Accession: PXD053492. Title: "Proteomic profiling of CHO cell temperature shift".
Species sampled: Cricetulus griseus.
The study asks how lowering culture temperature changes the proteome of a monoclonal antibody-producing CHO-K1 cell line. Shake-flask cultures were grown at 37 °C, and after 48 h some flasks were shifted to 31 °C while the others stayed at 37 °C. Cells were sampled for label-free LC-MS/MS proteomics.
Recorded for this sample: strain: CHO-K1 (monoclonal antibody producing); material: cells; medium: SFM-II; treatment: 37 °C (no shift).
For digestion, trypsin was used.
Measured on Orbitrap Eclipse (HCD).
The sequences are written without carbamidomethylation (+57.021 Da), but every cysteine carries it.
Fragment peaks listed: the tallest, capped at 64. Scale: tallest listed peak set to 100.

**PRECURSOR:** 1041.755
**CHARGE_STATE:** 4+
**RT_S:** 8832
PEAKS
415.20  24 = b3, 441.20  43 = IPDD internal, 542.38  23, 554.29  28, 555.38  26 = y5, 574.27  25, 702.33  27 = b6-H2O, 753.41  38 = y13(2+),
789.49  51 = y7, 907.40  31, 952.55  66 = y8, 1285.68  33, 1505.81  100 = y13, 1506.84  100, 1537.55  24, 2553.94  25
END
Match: DIWFGTPEGEFVSMGVISDGNSYGIPDDLLYSFPVVIK
Estimated confidence: weak
Precursor neutral mass: 4162.991 Da